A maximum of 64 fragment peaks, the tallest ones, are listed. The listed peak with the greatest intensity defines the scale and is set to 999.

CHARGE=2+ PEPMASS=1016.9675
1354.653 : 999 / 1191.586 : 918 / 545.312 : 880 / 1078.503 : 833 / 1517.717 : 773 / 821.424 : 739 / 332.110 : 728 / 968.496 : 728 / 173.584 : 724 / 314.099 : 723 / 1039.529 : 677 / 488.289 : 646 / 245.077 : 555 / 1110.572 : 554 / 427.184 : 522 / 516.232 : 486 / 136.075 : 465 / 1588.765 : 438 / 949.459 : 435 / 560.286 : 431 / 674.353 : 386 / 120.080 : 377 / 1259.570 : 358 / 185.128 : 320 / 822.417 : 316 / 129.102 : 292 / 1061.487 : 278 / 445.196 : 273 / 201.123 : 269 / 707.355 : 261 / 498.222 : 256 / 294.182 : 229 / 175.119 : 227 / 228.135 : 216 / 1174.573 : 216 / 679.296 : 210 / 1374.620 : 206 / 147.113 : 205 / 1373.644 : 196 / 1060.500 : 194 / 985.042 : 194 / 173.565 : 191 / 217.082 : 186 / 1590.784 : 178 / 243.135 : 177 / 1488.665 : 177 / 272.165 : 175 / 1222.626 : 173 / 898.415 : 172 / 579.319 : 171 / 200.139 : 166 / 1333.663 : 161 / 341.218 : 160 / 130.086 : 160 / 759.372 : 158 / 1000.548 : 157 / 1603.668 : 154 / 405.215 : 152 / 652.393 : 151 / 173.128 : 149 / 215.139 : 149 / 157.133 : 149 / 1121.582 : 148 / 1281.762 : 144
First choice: DESLAYYIENQFHEFK 0.99
Molecular formula: C94H129N21O30
Calculated mass: 2031.9214 Da
Intensity explained: 56%
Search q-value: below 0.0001
Protein: Transferrin receptor protein 1 (Tfrc, Q62351)
Location: 164-179
Measured neutral mass: 2031.920 Da
Marked peaks: y10 at 1354.65, y9 at 1191.59, y8 at 1078.50, y11 at 1517.72, b3 at 332.11, b3-H2O at 314.10, b2 at 245.08, b4-H2O at 427.18, b5 at 516.23, immonium Y at 136.08, y12 at 1588.77, y7 at 949.46, y4 at 560.29, immonium F at 120.08, y1-H2O at 129.10, y8-NH3 at 1061.49, b4 at 445.20, internal SL at 201.12, y5 at 707.36, b5-H2O at 498.22, y2 at 294.18, y9-NH3 at 1174.57, b6 at 679.30, y1 at 147.11, y8-H2O at 1060.50, a2 at 217.08, internal IE at 243.14, internal SLA at 272.17, y1-NH3 at 130.09, y3-H2O at 405.22, internal SL-CO at 173.13, internal IE-CO at 215.14
Likely co-fragmented peptide: LATGSDDNC[Methylthio]AAFFEGPPFK (2+, m/z 1016.94): b2 at 185.13, y4 at 488.29, y5 at 545.31, y6 at 674.35, y7 at 821.42, y8 at 968.50, y9 at 1039.53, y10 at 1110.57, y11 at 1259.57, y14 at 1603.67

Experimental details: Species sampled: Mus musculus. Sample conditions: material: lacrimal gland; strain: BALB/c; health: healthy control; time: 38 weeks of age; extract: urea lysate, S-Trap tryptic digest. Digestion enzyme: trypsin. The instrument was Orbitrap Fusion ETD, and the fragmentation method was HCD.